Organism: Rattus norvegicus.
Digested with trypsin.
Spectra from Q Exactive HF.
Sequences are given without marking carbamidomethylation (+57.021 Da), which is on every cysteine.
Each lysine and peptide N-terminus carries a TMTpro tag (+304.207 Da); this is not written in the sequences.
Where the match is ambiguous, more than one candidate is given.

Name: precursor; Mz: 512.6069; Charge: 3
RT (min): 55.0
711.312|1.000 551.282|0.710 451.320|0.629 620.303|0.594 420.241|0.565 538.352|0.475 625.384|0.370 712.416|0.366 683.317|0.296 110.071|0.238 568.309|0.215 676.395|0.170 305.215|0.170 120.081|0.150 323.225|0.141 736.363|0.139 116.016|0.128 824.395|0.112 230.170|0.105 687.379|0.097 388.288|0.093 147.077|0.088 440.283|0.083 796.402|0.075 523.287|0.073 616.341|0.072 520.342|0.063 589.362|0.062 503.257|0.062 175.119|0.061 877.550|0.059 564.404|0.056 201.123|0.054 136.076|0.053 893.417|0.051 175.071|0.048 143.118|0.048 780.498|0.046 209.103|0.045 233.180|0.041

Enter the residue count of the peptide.
A total of 8 residues.

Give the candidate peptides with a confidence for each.
1. DMCLSSSK - 99%

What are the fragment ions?
147.077 is int. SS-CO | 175.071 is int. SS | 201.123 is int. LS | 305.215 is tag ion | 420.241 is b1 | 451.320 is y1 | 520.342 is y2-H2O | 523.287 is a2 | 538.352 is y2 | 551.282 is b2 | 625.384 is y3 | 683.317 is a3 | 711.312 is b3 | 712.416 is y4 | 796.402 is a4 | 824.395 is b4 | 893.417 is b5-H2O

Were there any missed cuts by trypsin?
Missed cleavages: none.

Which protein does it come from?
Synaptic vesicle glycoprotein 2B (Sv2b, Q63564), residues 139 to 146.

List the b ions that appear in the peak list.
b1, b2, b3 and b4.